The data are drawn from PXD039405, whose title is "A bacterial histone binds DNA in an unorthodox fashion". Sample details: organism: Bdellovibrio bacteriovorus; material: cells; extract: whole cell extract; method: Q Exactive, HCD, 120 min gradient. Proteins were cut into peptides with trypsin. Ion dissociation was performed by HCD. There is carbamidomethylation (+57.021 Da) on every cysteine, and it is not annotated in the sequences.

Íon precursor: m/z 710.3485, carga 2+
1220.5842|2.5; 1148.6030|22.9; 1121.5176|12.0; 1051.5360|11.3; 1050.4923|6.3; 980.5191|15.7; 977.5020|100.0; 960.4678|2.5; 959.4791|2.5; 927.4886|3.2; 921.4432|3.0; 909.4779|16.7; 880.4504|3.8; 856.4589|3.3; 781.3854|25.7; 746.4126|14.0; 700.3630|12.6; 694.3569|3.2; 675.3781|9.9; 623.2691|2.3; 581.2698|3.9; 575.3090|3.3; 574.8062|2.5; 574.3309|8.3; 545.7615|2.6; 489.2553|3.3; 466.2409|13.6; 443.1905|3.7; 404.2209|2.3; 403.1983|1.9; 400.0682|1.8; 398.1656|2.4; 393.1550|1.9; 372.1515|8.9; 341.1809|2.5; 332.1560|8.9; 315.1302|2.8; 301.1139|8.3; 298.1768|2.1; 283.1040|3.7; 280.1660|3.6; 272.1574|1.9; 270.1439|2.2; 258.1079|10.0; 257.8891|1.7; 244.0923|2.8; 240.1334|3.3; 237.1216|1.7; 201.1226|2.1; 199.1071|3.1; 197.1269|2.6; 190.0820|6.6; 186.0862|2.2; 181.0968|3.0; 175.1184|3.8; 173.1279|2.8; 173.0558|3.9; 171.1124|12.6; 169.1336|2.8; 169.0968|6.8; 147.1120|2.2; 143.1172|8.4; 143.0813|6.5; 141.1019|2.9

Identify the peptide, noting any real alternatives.
- AAN[Deamidated]GQPVSLDQYR [99%]

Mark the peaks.
175.1184 y1 +R | 466.2409 y3 +QY | 581.2698 y4 +D | 694.3569 y5 +L | 781.3854 y6 +S | 880.4504 y7 +V | 977.5020 y8 +P | 489.2553 y8²⁺ | 143.0813 b2 +AA | 258.1079 b3 +N[Deamidated] | 315.1302 b4 +G | 443.1905 b5 +Q | 960.4678 y8-NH3 | 169.1336 PV-CO internal | 173.0558 N[Deamidated]G internal | 173.1279 SL-CO internal | 186.0862 GQ internal | 197.1269 PV internal | 201.1226 SL internal | 244.0923 DQ internal | 301.1139 N[Deamidated]GQ internal | 372.1515 AN[Deamidated]GQ internal | 398.1656 N[Deamidated]GQP internal

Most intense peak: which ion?
m/z 977.5020 is y8: the last 8 residues (PVSLDQYR), charge 1+.

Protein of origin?
Glutathione peroxidase (B9G79_15750, A0A1Z3NBU9, Bdellovibrio bacteriovorus), residues 12 to 24.

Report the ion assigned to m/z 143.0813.
At m/z 143.0813: b2, corresponding to the first 2 residues (AA), charge 1+.

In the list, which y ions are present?
y1, y3, y4, y5, y6, y7 and y8.